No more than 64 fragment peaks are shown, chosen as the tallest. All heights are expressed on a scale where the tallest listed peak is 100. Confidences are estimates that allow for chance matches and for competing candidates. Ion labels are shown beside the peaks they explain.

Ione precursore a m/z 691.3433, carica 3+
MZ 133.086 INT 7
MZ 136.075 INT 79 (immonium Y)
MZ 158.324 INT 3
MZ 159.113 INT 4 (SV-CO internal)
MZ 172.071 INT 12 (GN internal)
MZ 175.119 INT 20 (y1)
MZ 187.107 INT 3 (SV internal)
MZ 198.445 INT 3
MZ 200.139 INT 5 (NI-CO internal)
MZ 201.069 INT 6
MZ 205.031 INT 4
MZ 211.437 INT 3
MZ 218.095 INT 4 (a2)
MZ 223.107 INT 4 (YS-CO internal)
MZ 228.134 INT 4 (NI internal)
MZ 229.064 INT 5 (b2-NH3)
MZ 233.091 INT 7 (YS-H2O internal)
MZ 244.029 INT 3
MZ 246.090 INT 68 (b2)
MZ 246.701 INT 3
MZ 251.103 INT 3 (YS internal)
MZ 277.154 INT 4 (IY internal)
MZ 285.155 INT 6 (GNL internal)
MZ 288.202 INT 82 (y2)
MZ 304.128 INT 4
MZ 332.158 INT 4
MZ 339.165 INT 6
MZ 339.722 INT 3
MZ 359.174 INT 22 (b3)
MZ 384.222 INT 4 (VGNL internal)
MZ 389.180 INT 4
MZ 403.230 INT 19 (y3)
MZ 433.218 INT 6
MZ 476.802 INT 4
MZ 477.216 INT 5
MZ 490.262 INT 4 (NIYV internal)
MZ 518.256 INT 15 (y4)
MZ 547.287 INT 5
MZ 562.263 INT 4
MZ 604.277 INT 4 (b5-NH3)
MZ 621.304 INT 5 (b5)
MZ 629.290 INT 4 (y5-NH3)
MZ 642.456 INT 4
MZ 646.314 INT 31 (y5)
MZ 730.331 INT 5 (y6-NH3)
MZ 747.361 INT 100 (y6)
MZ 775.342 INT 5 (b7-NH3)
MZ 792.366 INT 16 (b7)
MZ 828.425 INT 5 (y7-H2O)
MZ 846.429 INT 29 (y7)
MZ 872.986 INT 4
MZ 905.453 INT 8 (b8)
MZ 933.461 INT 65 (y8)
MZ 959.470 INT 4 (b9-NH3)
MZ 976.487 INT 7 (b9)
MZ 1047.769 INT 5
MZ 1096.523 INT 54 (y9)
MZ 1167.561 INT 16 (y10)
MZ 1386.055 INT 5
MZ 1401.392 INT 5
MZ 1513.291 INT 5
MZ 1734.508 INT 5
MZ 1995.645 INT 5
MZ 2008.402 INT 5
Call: MNIYVGNLAYSVTQDDLR
ID confidence: 99%
Modified residues: none
Monoisotopic mass: 2071.0044 Da
Cleavages seen: 14 of 17
Taxon: Candidatus Thiodictyon
Observed mass: 2071.008 Da
Residues the ladder does not order: M1-N2, Y4-V5, G6-N7

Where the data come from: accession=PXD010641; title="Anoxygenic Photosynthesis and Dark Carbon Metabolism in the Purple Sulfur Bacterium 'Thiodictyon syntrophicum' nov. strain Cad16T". Taxon: Candidatus Thiodictyon syntrophicum str. Cad16. Sample conditions: strain: Cad16T; genome: GCA_002813775.1; material: cells from in situ dialysis bag culture; medium: autotrophic Pfennig's medium II; setting: Lake Cadagno chemocline, in situ. For digestion, trypsin was used. Fragment spectra were generated by HCD and measured on Q Exactive.